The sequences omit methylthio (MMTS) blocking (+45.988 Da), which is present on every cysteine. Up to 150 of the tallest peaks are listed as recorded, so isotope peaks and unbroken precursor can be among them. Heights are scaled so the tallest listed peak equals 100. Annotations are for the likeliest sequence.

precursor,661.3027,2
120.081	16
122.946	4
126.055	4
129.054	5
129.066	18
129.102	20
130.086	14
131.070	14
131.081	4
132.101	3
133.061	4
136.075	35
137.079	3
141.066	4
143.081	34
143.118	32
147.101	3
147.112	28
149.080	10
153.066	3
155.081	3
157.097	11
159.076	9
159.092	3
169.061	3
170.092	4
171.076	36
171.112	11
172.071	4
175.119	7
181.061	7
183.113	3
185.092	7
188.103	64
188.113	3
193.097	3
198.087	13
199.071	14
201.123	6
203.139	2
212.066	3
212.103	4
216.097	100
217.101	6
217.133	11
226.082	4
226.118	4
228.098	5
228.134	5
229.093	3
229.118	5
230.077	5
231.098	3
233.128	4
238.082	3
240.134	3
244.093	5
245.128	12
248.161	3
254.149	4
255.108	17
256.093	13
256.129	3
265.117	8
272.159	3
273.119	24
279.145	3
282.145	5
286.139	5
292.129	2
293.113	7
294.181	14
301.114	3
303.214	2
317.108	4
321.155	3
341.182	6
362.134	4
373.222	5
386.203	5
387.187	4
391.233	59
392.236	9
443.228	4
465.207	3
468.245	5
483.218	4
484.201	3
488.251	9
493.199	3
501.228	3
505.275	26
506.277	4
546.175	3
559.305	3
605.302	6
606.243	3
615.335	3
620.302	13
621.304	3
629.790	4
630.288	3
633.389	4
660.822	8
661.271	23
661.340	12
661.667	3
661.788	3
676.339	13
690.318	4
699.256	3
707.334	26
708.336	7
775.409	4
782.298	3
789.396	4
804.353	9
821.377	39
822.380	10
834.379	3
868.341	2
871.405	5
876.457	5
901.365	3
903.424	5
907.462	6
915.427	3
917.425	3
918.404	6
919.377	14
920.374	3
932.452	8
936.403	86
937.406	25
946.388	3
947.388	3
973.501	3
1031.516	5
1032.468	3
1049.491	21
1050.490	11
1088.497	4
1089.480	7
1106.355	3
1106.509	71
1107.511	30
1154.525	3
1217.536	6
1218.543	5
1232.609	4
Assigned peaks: {"147.112": "y1", "294.181": "y2", "391.233": "y3", "505.275": "y4", "620.302": "y5", "707.334": "y6", "821.377": "y7", "936.403": "y8", "1049.491": "y9", "1106.509": "y10", "216.097": "b2", "273.119": "b3", "386.203": "b4", "501.228": "b5", "129.102": "y1-18", "130.086": "y1-17", "373.222": "y3-18", "488.251": "y4-17", "804.353": "y7-17", "919.377": "y8-17", "1032.468": "y9-17", "1088.497": "y10-18", "1089.480": "y10-17", "198.087": "b2-18", "199.071": "b2-17", "255.108": "b3-18", "256.093": "b3-17", "483.218": "b5-18", "484.201": "b5-17", "188.103": "a2", "131.081": "internal TG-28", "141.066": "internal TG-18", "143.118": "internal GL-28", "159.076": "internal TG", "171.112": "internal GL", "201.123": "internal LD-28", "212.103": "internal NP", "217.133": "internal PF-28", "229.118": "internal LD", "230.077": "internal DN", "245.128": "internal PF", "254.149": "internal TGL-18", "272.159": "internal TGL", "286.139": "internal GLD", "317.108": "internal DNS", "387.187": "internal TGLD", "120.081": "immonium F", "217.101": "b2 isotope", "392.236": "y3 isotope", "506.277": "y4 isotope", "621.304": "y5 isotope", "708.336": "y6 isotope", "822.380": "y7 isotope", "920.374": "y8-17 isotope", "937.406": "y8 isotope", "1050.490": "y9 isotope", "1107.511": "y10 isotope"}
Best candidate: NTGLDNSDNPFK
Estimated confidence: near certain, 99%
Next best: n/a
Error: -2.8 ppm | Share of listed intensity explained: 65% | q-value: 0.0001 | Stretches of unproven order: N1-T2
Probable co-eluting peptide: SPYEEFGGGANTVAHGYTK (3+, m/z 662.30): b2 185.092, y2 248.161, y4 468.245, y5 605.302, b5 606.243, y6 676.339, y7 775.409, y8 876.457

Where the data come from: Organism(s): Marchantia polymorpha. Cleaved with trypsin. For these measurements the instrument was Orbitrap Exploris 480 and fragmentation was done by HCD.